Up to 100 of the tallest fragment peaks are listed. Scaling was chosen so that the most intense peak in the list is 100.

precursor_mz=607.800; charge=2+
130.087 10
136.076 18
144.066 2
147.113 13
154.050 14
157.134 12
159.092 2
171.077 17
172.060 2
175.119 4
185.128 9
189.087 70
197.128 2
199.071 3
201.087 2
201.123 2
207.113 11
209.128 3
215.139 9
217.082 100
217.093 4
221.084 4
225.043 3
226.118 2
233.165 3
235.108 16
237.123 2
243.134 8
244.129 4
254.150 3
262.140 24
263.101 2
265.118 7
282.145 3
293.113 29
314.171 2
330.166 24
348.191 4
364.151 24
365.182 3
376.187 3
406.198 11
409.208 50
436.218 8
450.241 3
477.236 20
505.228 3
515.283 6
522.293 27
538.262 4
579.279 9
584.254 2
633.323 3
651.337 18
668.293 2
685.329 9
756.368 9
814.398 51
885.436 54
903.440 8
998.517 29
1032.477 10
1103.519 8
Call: SELAYEIFDK 0.99
Theoretical neutral mass: 1213.5867 Da
Matched intensity: 81%
Bonds covered: 8 of 9
Protein's organism: Mus musculus
Precursor neutral mass: 1213.585 Da
Peak annotations:
130.087 → y1-NH3+
136.076 → Imm-Y
147.113 → y1+
157.134 → internal-LA-CO
185.128 → internal-LA
189.087 → a2+
199.071 → b2-H2O+
207.113 → internal-AY-CO
215.139 → internal-EL-CO
217.082 → b2+
235.108 → internal-AY
243.134 → internal-EL
244.129 → y2-H2O+
262.140 → y2+
263.101 → internal-FD
265.118 → internal-YE-CO
293.113 → internal-YE
314.171 → internal-ELA
330.166 → b3+
348.191 → internal-LAY
364.151 → internal-AYE
376.187 → internal-IFD
406.198 → internal-YEI
409.208 → y3+
477.236 → internal-ELAY
505.228 → internal-EIFD
522.293 → y4+
633.323 → y5-H2O+
651.337 → y5+
814.398 → y6+
885.436 → y7+
998.517 → y8+

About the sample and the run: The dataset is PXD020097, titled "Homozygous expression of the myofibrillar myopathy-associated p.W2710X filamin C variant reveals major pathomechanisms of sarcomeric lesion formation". The sample comes from Mus musculus. Sample conditions: material: soleus muscle fiber sarcoplasm, laser-microdissected; extract: tryptic digest. The protease used was trypsin. MS used: Q Exactive.